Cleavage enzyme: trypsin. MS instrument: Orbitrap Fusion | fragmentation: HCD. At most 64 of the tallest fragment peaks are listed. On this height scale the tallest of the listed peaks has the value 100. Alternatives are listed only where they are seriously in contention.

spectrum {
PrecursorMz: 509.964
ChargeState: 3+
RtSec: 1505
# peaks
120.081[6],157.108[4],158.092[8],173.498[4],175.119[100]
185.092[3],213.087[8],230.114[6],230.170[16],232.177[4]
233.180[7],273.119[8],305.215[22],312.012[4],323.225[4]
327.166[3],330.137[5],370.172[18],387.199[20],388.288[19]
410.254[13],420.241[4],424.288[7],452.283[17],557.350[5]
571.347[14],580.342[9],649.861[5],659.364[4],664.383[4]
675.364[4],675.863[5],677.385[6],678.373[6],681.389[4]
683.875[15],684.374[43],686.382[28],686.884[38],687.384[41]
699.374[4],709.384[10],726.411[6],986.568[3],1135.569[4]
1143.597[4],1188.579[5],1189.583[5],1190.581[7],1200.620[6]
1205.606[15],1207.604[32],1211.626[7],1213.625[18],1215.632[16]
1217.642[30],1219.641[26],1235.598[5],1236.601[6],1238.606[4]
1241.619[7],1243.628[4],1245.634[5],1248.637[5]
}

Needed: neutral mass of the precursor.
From (m/z − 1.00728) × 3 we get 1526.870 Da.

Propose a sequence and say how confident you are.
[TMTpro]-FQEK[TMTpro]PDR (99%)

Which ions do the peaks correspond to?
120.081 -> immonium F, 157.108 -> y1-H2O, 158.092 -> y1-NH3, 175.119 -> y1, 273.119 -> y2-NH3, 305.215 -> intact tag, 370.172 -> y3-NH3, 387.199 -> y3, 410.254 -> y4(2+), 424.288 -> a1, 452.283 -> b1, 571.347 -> b4(2+), 580.342 -> b2, 677.385 -> b6(2+), 681.389 -> a3, 709.384 -> b3

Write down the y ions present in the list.
y1, y3 and y4.

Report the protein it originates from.
Secernin-1 (Scrn1, Q6AY84), residues 337 to 343.